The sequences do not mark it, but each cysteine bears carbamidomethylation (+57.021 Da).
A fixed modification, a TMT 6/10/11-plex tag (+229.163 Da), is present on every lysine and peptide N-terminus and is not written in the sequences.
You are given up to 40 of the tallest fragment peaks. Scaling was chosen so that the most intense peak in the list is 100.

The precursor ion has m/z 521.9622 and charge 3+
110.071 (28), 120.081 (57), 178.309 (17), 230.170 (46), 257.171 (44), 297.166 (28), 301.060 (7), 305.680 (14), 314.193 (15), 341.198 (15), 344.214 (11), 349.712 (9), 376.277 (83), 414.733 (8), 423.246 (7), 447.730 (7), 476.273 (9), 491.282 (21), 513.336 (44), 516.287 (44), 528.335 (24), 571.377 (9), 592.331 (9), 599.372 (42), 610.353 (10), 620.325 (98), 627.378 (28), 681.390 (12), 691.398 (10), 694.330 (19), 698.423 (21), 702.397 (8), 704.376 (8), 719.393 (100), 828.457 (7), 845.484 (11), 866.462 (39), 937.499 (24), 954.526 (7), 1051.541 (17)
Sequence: NFEVFANHK
Match probability: 99%
Modifications: only the fixed ones | Calculated monoisotopic mass: 1562.8611 Da | Explained intensity: 82% | Bonds covered: 8 of 8 | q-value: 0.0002
Peak labels: 719.393 (b4), 620.325 (b3), 376.277 (y1), 120.081 (imm. F), 230.170 (intact tag), 257.171 (y2++), 516.287 (p-NH3+++), 513.336 (y2), 866.462 (b5), 627.378 (y3), 110.071 (imm. H), 937.499 (b6), 491.282 (b2), 698.423 (y4), 1051.541 (b7), 314.193 (y3++), 341.198 (y4-NH3++), 305.680 (y3-NH3++), 681.390 (y4-NH3), 845.484 (y5), 344.214 (b1), 610.353 (y3-NH3), 691.398 (a4), 349.712 (y4++), 592.331 (a3), 414.733 (y5-NH3++), 423.246 (y5++), 828.457 (y5-NH3)

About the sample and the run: Sample: Arabidopsis thaliana. The sample: strain: Col-4; material: seedlings; genotype: wild type; medium: half-strength Murashige and Skoog, 1% sucrose, agar; fraction: 5. Peptides were generated by digestion with trypsin. The peptide ions were fragmented by HCD; the mass spectrometer was Orbitrap Fusion Lumos.